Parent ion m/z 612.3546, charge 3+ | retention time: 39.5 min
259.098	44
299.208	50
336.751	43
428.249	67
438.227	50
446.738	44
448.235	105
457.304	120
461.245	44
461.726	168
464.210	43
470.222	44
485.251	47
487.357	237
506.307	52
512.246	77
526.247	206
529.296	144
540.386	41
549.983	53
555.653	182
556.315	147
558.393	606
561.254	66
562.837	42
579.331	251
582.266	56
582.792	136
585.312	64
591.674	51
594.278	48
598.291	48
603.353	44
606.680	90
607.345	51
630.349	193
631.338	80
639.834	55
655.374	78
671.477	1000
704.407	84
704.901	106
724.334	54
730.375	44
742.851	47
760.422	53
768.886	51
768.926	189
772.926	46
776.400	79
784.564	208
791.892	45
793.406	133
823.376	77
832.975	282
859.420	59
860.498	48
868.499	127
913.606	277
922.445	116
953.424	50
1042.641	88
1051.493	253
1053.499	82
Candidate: VAKETTYEEILAVLKK (firm)
Modified residues: none; Formula: C84H143N19O26; Calculated monoisotopic mass: 1834.0452 Da; Source protein: Glyceraldehyde-3-phosphate dehydrogenase (gapA, A0A1G5HCQ8); Protein positions: 248-263; Measured neutral mass: 1834.042 Da; Order taken from the database: V13-K16
Assigned peaks:
ion	m/z
y4	487.357
y5	558.393
y6	671.477
y7	784.564
y8	913.606
y8++	457.304
y9	1042.641
y10++	603.353
y12++	704.407
y13++	768.926
y14++	832.975
y14+++	555.653
y15++	868.499
y15+++	579.331
b3	299.208
b4	428.249
b5	529.296
b6	630.349
b7	793.406
b8	922.445
b8++	461.726
b9	1051.493
b9++	526.247
b10++	582.792
y13-NH3++	760.422
p-NH3+++	606.680

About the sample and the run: Species sampled: Flavobacterium sp. F52. The proteins were cleaved with trypsin. Spectra from Orbitrap Fusion.